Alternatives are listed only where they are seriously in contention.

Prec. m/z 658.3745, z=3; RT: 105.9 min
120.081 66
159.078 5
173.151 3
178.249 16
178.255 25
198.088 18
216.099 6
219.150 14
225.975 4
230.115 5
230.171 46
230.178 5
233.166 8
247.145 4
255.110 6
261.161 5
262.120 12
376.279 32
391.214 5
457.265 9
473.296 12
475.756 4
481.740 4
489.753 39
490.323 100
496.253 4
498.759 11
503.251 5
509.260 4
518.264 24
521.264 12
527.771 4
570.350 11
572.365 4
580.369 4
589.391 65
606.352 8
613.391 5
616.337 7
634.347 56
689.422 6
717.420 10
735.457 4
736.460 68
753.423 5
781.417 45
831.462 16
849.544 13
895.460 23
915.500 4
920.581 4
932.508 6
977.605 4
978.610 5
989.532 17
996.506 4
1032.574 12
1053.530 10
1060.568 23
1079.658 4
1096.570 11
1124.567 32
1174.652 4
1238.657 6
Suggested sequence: [TMT6plex]-M[Oxidation]GSLFNTGAIFVNK[TMT6plex]
Chance of being right: 99%
Formula: C84[13C]8H147N19[15N]2O24S
Monoisotopic mass: 1972.0858 Da
Mass error: +8.1 ppm
Explained intensity: 80%
Backbone bonds with an ion: 11 of 13
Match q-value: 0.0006
Precursor neutral mass: 1972.102 Da
Order not shown by the fragments: M1-S3
Ions assigned:
  120.08 imm F
  159.08 internal-TG
  198.09 internal-NT-18
  216.10 internal-NT
  219.15 internal-FV-28
  230.12 internal-TGA
  230.17 intact tag
  233.17 internal-LF-28
  247.15 internal-FV
  261.16 internal-LF
  262.12 internal-FN
  376.28 y1
  457.27 b3-64
  473.30 y2-17
  490.32 y2
  503.25 b3-18
  521.26 b3
  570.35 b4-64
  572.37 y3-17
  589.39 y3
  606.35 a4
  616.34 b4-18
  634.35 b4
  717.42 b5-64
  736.46 y4
  753.42 a5
  781.42 b5
  831.46 b6-64
  849.54 y5
  895.46 b6
  920.58 y6
  932.51 b7-64
  977.61 y7
  978.61 y7 iso1
  989.53 b8-64
  996.51 b7
  1053.53 b8
  1060.57 b9-64
  1096.57 a9
  1124.57 b9

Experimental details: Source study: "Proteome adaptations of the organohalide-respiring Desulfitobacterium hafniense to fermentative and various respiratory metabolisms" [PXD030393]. Sample origin: Desulfitobacterium hafniense DCB-2. The protease used was trypsin. Mass spectrometer: Orbitrap Fusion Lumos. Fragmentation method: HCD.